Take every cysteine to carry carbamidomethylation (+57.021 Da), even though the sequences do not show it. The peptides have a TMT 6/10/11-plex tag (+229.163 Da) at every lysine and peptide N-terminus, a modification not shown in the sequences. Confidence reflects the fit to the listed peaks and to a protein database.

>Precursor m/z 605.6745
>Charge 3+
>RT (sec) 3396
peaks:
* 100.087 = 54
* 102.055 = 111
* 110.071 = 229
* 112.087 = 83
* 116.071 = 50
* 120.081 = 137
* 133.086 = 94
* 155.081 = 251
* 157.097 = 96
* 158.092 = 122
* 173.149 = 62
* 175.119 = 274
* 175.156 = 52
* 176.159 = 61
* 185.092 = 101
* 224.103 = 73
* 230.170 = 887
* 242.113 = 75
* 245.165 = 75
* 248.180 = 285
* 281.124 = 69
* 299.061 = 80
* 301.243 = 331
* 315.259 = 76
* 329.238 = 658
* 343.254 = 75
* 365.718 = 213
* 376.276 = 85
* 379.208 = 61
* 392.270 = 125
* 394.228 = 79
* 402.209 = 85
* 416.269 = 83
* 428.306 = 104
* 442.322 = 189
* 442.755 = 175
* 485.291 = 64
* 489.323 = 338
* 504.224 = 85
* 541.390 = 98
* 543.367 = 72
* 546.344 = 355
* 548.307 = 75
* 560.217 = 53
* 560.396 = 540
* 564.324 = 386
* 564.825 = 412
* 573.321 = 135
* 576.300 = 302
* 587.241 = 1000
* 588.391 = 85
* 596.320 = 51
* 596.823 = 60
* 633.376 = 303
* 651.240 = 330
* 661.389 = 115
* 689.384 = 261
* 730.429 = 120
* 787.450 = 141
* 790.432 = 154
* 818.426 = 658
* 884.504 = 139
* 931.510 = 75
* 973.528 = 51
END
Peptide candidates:
- VSCLEIPGPSGP[+15.9949]K: 0.90
Error: +0.2 ppm
Explained intensity: 49%
Protein: Collagen alpha-2(VI) chain (COL6A2, P12110)
Position in protein: 249-261
Order taken from the database: none
Matched peaks:
- 230.17: whole tag
- 329.24: b1
- 818.43: b5
- 546.34: y3
- 489.32: y2
- 301.24: a1
- 633.38: y4
- 576.30: b3
- 689.38: b4
- 365.72: y5^2
- 442.76: y7^2
- 790.43: a5
- 787.45: y6
- 884.50: y7
- 730.43: y5
- 661.39: a4
- 102.06: Imm-E
- 376.28: y1
- 416.27: b2
- 394.23: y6^2
- 242.11: internal-GPS
- 245.17: y2^2
- 931.51: b6
- 548.31: a3
- 224.10: internal-GPS-18

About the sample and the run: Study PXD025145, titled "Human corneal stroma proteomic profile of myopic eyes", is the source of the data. Biological source: Homo sapiens. Experimental condition: run type: fraction series; material: corneal stroma tissue (surgical lenticule); clinical group: myopia; tmt channels: low myopia (3 pools) and high myopia (3 pools); fraction: fraction 11. The sample was digested using trypsin. These are HCD spectra acquired on Q Exactive.